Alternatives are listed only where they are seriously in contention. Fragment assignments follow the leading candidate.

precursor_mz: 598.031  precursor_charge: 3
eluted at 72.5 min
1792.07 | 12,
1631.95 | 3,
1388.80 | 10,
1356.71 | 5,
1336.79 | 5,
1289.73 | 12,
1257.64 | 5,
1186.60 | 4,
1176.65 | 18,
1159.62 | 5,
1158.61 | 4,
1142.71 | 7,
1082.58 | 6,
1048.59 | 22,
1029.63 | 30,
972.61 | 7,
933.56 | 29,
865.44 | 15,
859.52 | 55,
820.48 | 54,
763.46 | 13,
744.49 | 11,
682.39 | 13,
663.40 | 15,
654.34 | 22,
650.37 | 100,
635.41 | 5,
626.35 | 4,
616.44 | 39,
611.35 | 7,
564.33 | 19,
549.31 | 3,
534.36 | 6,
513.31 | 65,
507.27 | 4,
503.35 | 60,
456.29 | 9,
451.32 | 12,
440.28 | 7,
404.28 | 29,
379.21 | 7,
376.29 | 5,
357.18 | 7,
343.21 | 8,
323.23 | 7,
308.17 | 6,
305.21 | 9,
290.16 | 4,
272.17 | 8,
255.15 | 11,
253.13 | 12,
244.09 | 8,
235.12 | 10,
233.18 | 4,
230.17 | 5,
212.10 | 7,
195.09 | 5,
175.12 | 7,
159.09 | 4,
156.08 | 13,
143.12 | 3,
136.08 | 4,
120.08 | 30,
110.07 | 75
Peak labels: y1 +R 175.12, y2 +P 272.17, y3 +A 343.21, y4 +L 456.29, y5 +G 513.31, y6 +H 650.37, y7 +I 763.46, y8 +G 820.48, y9 +L 933.56, y10 +D 1048.59, y11 +Q 1176.65, y12 +I 1289.73, y13 +V 1388.80, b1 +(+304.21)-V 404.28, b2 +V 503.35, b3 +I 616.44, b4 +Q 744.49, b5 +D 859.52, b6 +L 972.61, b7 +G 1029.63, b8 +I 1142.71, b10 +HG 1336.79, y2-NH3 255.15, y11-NH3 1159.62, a1 376.29, precursor 1792.07, internal-HG 195.09, internal-QD 244.09, internal-GIH 308.17, internal-IQD 357.18, internal-HGLA 379.21, imm(H) 110.07, cleaved tag 305.21
Suggested sequence: (+304.21)-VVIQDLGIHGLAPR, almost certain
Modifications: a TMTpro tag on the N-terminus
Elemental formula: C75[13C]7H139N21[15N]2O21
Share of listed intensity explained: 74%
Backbone bonds with an ion: 13 of 13
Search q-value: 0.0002
Precursor neutral mass: 1791.071 Da
Order taken from the database: none

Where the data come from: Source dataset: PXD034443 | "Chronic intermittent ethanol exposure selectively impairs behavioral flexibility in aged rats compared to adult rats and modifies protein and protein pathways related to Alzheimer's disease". Sample species: Rattus norvegicus. Enzyme used for proteolysis: trypsin. Note that the instrument was Q Exactive HF.